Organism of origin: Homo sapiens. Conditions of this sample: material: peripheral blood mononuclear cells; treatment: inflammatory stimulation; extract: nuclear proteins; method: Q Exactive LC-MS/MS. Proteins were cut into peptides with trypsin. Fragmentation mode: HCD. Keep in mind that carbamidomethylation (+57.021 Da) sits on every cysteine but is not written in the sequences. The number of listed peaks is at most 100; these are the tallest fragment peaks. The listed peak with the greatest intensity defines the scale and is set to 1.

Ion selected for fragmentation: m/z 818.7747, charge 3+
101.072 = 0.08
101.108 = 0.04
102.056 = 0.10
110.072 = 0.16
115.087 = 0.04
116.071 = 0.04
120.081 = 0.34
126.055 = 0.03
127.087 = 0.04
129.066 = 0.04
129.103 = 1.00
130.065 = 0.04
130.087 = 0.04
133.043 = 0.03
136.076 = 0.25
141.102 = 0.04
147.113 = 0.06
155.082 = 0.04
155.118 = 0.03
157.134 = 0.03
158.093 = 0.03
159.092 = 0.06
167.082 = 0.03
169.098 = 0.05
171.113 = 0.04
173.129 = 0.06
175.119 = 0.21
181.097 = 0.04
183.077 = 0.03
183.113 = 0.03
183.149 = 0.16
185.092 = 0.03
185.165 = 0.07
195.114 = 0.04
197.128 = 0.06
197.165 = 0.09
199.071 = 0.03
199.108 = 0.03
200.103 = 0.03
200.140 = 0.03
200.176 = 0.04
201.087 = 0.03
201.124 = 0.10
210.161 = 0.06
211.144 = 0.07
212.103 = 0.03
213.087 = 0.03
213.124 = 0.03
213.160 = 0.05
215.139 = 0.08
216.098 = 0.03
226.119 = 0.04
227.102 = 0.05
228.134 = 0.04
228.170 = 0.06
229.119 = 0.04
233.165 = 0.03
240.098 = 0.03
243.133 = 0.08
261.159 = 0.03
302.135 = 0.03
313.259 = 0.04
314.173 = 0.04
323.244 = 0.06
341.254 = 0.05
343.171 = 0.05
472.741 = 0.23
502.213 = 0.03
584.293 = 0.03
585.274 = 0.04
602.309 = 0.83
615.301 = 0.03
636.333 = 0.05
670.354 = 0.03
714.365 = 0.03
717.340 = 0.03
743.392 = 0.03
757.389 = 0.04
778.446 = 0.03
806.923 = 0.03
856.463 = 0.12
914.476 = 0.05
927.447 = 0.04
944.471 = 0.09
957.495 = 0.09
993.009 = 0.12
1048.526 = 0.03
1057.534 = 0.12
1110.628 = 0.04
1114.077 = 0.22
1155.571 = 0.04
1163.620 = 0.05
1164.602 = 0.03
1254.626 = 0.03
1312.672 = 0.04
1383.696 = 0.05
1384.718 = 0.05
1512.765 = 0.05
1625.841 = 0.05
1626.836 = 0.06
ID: KVIEASDVVLEVLDARDPLGCR - 0.99
PTMs: only the fixed ones
Formula: C105H180N30O35S
Share of listed intensity explained: 41%
Taxon: Homo sapiens
Labelled peaks:
m/z 175.119: y1
m/z 602.309: y5
m/z 717.340: y6
m/z 944.471: y8
m/z 472.741: y8²⁺
m/z 636.333: y11²⁺
m/z 757.389: y13²⁺
m/z 806.923: y14²⁺
m/z 856.463: y15²⁺
m/z 957.495: y17²⁺
m/z 993.009: y18²⁺
m/z 1057.534: y19²⁺
m/z 1114.077: y20²⁺
m/z 1163.620: y21²⁺
m/z 228.170: b2
m/z 341.254: b3
m/z 743.392: b7
m/z 158.093: y1-NH3
m/z 585.274: y5-NH3
m/z 927.447: y8-NH3
m/z 1155.571: y10-NH3
m/z 1254.626: y11-NH3
m/z 1048.526: y19-H2O²⁺
m/z 210.161: b2-H2O
m/z 211.144: b2-NH3
m/z 323.244: b3-H2O
m/z 101.108: a1
m/z 200.176: a2
m/z 313.259: a3
m/z 302.135: internal-SDV
m/z 314.173: internal-IEA
m/z 343.171: internal-DAR
m/z 102.056: E immonium
m/z 133.043: C(cam) immonium